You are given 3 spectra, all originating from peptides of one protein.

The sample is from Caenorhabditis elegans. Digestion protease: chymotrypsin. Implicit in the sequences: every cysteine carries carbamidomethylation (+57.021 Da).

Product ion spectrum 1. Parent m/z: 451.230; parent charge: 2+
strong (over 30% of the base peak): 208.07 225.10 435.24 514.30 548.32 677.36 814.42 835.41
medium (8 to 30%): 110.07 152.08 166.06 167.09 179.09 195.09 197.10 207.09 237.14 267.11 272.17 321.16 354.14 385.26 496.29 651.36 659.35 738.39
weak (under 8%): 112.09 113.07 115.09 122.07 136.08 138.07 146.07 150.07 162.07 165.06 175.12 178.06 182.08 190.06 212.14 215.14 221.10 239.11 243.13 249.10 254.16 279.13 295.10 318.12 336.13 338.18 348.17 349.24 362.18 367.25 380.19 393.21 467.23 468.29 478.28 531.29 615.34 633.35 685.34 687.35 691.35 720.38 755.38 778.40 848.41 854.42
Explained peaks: immonium H (110.07), immonium R-NH3 (112.09), immonium Y (136.08), y1 (182.08), a2 (197.10), b2-H2O (207.09), int EL-CO (215.14), b2 (225.10), int HE-CO (239.11), int EL (243.13), int HE-H2O (249.10), int PR (254.16), int HE (267.11), y2-NH3 (321.16), b3-H2O (336.13), y2 (338.18), b3 (354.14), int HEL-H2O (362.18), int LPR (367.25), int HEL (380.19), y3 (435.24), b4 (467.23), int ELPR (496.29), y4-NH3 (531.29), y4 (548.32), y5-H2O (659.35), y5 (677.36), b6 (720.38), y6 (814.42)
ID: SHELPRY - 99%

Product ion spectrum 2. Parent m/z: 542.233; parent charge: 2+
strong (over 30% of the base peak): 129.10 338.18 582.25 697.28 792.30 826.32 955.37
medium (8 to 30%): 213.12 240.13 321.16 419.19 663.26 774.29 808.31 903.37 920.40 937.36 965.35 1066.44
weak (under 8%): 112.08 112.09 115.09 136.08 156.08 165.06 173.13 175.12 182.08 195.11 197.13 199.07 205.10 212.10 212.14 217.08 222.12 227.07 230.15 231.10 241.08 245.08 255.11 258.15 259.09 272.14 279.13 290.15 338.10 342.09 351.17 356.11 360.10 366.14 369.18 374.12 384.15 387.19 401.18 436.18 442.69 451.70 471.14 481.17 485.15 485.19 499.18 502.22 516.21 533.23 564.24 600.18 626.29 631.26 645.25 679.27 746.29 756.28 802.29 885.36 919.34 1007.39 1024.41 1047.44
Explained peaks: immonium R-NH3 (112.09), immonium Y (136.08), y1 (182.08), int ED-CO (217.08), int ED-H2O (227.07), a2 (230.15), int EE-CO (231.10), b2-H2O (240.13), int EE-H2O (241.08), int ED (245.08), b2 (258.15), int EE (259.09), int DR (272.14), y2-NH3 (321.16), y2 (338.18), int DED-H2O (342.09), int EED-H2O (356.11), int DED (360.10), b3-H2O (369.18), int EED (374.12), b3 (387.19), int EDR (401.18), y3-NH3 (436.18), b7-H2O++ (442.69), b7++ (451.70), b4-NH3 (485.19), b4 (502.22), int DEDR (516.21), precursor-H2O++ (533.23), y4-H2O (564.24), y4 (582.25), b5 (631.26), y5-H2O (679.27), y5 (697.28), b6 (746.29), y6-H2O (808.31), y6 (826.32), b7-NH3 (885.36), y7-H2O (937.36), y7 (955.37)
ID: KEEDEDRY - 99%

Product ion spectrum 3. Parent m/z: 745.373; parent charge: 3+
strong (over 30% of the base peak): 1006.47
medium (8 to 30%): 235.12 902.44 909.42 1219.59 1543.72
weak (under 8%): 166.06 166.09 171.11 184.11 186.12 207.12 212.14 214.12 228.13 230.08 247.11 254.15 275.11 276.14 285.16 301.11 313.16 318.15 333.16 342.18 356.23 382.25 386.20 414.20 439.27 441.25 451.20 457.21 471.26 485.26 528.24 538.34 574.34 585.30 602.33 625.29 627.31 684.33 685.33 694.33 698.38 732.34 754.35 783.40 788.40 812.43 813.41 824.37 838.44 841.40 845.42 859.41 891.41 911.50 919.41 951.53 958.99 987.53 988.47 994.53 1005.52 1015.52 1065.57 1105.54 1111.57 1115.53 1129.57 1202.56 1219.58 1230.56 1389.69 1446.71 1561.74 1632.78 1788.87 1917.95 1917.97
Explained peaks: y1 (166.09), b2 (171.11), int KG (186.12), int PH-CO (207.12), int NV (214.12), int IN (228.13), int DGG (230.08), int PH (235.12), int VM[Oxidation] (247.11), b3-CH4SO (254.15), int M[Oxidation]K (276.14), int GIN (285.16), int ADGG (301.11), y2 (313.16), b3 (318.15), int M[Oxidation]KG (333.16), int GGIN (342.18), int KGVA (356.23), b4-CH4SO (382.25), b5-CH4SO (439.27), int PHSE (451.20), b5-H2O (485.26), b6-CH4SO (538.34), a6 (574.34), b6 (602.33), y5 (685.33), int PHSESR (694.33), y6-H2O (754.35), b8 (788.40), b10-CH4SO (838.44), b9 (845.42), y7-H2O (891.41), b10 (902.44), y7 (909.42), b11-CH4SO (951.53), y18++ (958.99), a11 (987.53), y8-H2O (988.47), y8 (1006.47), b11 (1015.52), b12-CH4SO (1065.57), y9 (1105.54), b12 (1129.57), y10-NH3 (1202.56), y10 (1219.59), y12 (1389.69), y13 (1446.71), y14-H2O (1543.72), y14 (1561.74), y15 (1632.78), y17 (1788.87)
ID: AVM[Oxidation]KGVADGGINVPHSESRFF - 99%

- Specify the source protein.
  Large ribosomal subunit protein uL18 (rpl-5, P49405).

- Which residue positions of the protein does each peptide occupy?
  SHELPRY (80-86), AVMKGVADGGINVPHSESRFF (160-180), KEEDEDRY (211-218).

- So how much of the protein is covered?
  36 of 293 amino acid residues (12%).